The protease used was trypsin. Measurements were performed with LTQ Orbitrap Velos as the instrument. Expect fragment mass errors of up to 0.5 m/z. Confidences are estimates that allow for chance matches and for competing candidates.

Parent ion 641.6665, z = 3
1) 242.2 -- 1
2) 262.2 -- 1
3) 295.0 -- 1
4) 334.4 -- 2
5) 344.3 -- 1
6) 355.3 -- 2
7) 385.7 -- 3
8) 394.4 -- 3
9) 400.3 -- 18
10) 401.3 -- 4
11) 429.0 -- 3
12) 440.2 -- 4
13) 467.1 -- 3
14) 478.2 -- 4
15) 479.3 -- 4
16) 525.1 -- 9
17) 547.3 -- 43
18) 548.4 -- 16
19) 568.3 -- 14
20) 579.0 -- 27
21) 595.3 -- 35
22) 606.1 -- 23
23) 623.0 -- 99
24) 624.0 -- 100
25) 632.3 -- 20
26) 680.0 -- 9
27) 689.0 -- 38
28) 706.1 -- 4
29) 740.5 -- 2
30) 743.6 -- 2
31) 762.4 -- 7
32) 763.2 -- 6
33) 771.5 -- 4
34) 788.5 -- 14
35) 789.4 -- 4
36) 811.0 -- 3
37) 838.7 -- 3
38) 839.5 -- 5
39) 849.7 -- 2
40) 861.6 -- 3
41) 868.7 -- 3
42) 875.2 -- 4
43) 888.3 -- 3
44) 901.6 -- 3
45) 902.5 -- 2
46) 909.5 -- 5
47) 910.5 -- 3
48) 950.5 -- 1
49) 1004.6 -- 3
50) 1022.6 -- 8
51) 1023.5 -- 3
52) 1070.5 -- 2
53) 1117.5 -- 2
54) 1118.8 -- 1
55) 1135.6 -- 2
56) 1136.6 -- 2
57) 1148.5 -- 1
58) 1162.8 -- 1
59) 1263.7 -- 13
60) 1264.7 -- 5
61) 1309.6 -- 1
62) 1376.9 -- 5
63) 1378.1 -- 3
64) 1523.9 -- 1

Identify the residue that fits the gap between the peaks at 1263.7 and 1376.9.
They sit 113.2 apart, and that matches leucine or isoleucine (L/I) (residue mass 113.1).

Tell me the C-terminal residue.
R = arginine.

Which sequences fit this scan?
LTEDYSEALLQIFPQR
How sure: 99%

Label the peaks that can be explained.
- 344.3: b3
- 400.3: y3
- 401.3: y3 M+1
- 547.3: y4
- 548.4: y4 M+1
- 568.3: b10^2
- 632.3: b11^2
- 680.0: b12-18^2
- 689.0: b12^2
- 762.4: b13^2
- 771.5: y6-17
- 788.5: y6
- 789.4: y6 M+1
- 811.0: b14^2
- 875.2: b15^2
- 901.6: y7
- 909.5: b8
- 910.5: b8 M+1
- 1004.6: b9-18
- 1022.6: b9
- 1023.5: b9 M+1
- 1135.6: b10
- 1263.7: b11
- 1264.7: b11 M+1
- 1376.9: b12
- 1378.1: b12 M+1
- 1523.9: b13

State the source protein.
CBM20 domain-containing protein (POPTR_002G234500, A0A2K2BNC1, Populus trichocarpa), residues 626 to 641; number of other genes with the same peptide: 2.

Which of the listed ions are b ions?
b3, b8, b9, b10, b11, b12, b13, b14 and b15.

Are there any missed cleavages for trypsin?
None.

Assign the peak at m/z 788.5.
m/z 788.5 is y6: the last 6 residues (QIFPQR), charge 1+.